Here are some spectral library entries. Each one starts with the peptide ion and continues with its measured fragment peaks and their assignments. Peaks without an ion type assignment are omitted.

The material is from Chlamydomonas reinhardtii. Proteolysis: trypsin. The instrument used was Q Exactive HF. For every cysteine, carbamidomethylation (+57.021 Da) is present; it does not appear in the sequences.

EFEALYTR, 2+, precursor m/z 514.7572
  {120.081, 31} F immonium
  {136.076, 11} Y immonium
  {175.119, 29} y1
  {249.124, 15} a2
  {259.108, 12} b2-H2O
  {303.177, 18} y5-H2O 2+
  {388.149, 16} b3-H2O
  {422.205, 6} y3-NH3
  {439.230, 55} y3
  {552.312, 56} y4
  {623.351, 86} y5
  {734.381, 21} y6-H2O
  {752.389, 100} y6
Confidence in the match: 99%

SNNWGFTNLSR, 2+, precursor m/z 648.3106
  {159.091, 1} W immonium
  {175.119, 4} y1
  {202.082, 7} b2
  {262.150, 2} y2
  {273.135, 3} int. NW-CO
  {299.098, 2} b3-NH3
  {301.128, 1} int. NW
  {316.125, 3} b3
  {472.251, 2} y4-NH3
  {489.274, 5} y4
  {590.325, 15} y5
  {737.392, 17} y6
  {794.414, 100} y7
  {980.489, 31} y8
  {1094.532, 21} y9
Confidence in the match: 99%

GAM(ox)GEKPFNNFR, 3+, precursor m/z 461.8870
  {120.081, 2} F immonium
  {175.119, 3} y1
  {397.701, 3} y6 2+
  {419.203, 2} y3-NH3
  {436.232, 7} y3
  {526.265, 2} y8 2+
  {550.270, 12} y4
  {554.779, 4} y9 2+
  {697.345, 12} y5
  {777.368, 4} y6-NH3
  {794.392, 100} y6
  {922.487, 4} y7
  {1191.592, 9} y10-CH4SO
  {1255.587, 5} y10
Confidence in the match: 99%

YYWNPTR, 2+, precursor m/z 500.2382
  {136.076, 17} Y immonium
  {159.091, 10} W immonium
  {175.119, 8} y1
  {299.139, 16} a2
  {327.131, 3} b2
  {356.192, 8} y3-NH3
  {373.219, 12} y3
  {470.237, 5} y4-NH3
  {487.263, 25} y4
  {673.342, 100} y5
  {836.398, 30} y6
Confidence in the match: 99%